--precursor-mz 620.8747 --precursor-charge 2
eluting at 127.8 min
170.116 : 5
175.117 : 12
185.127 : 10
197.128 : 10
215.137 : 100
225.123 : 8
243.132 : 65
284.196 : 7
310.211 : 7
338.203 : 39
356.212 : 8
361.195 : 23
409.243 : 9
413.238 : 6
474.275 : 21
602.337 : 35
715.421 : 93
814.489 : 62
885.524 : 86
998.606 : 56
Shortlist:
1. ELLAVLQLWR (confident)
Modified residues: none | Elemental formula: C59H97N15O14 | Cleavages seen: 8 of 9 | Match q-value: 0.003
What each peak is: y(1) 175.117 | int LA 185.127 | a(2) 215.137 | b(2)-H2O 225.123 | b(2) 243.132 | int LAV 284.196 | b(3)-H2O 338.203 | b(3) 356.212 | y(2) 361.195 | b(4)-H2O 409.243 | y(3) 474.275 | y(4) 602.337 | y(5) 715.421 | y(6) 814.489 | y(7) 885.524 | y(8) 998.606

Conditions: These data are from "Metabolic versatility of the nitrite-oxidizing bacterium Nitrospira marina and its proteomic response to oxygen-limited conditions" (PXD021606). Sampled organism(s): Nitrospira marina Nb-295. Sample conditions: strain: Nb-295; material: cells. For digestion, trypsin was used. The measurements were made on Q Exactive.